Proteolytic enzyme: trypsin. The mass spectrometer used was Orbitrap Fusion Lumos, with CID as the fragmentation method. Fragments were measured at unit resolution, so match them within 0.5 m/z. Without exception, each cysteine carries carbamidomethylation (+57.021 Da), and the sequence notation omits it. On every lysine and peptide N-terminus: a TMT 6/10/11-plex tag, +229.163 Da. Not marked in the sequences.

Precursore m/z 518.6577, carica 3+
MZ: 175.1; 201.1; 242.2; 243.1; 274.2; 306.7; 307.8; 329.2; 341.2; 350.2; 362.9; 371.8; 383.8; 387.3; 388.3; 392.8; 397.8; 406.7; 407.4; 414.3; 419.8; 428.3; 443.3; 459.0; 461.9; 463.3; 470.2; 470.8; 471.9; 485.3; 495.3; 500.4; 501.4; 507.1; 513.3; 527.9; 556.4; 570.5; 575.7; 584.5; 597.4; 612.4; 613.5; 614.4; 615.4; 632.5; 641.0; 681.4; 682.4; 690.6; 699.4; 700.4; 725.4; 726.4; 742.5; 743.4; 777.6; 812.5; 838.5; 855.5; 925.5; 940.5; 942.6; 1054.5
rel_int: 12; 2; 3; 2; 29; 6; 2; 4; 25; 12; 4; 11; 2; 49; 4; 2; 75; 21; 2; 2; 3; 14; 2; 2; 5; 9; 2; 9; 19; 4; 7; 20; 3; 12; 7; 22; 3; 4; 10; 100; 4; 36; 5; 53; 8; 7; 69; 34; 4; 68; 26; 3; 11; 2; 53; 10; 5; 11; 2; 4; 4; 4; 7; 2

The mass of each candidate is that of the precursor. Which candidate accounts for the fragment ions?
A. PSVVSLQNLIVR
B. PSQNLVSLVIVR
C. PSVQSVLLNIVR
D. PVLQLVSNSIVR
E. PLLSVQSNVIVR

A fits best. Count the b and y ions that match: 20 for A, 8 for B, 11 for C, 4 for D and 5 for E.

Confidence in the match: 99%
Ions assigned: 175.1: y1; 274.2: y2; 350.2: b5²⁺; 371.8: y6²⁺; 387.3: y3; 388.3: y3 isotope; 397.8: b6-H2O²⁺; 406.7: b6²⁺; 414.3: b2; 428.3: y7²⁺; 461.9: b7-H2O²⁺; 463.3: y8-NH3²⁺ or y8-H2O²⁺; 470.8: b7²⁺; 471.9: y8²⁺; 485.3: a3; 495.3: b3-H2O; 500.4: y4; 501.4: y4 isotope; 513.3: b3; 527.9: b8²⁺; 584.5: b9²⁺; 597.4: y5-NH3; 612.4: b4; 613.5: b4 isotope; 614.4: y5; 615.4: y5 isotope; 641.0: b10²⁺; 681.4: b5-H2O or b11-H2O²⁺; 690.6: b11²⁺; 699.4: b5; 700.4: b5 isotope; 725.4: y6-NH3; 726.4: y6-NH3 isotope; 742.5: y6; 743.4: y6 isotope; 812.5: b6; 855.5: y7; 925.5: y8-NH3; 940.5: b7; 942.6: y8; 1054.5: b8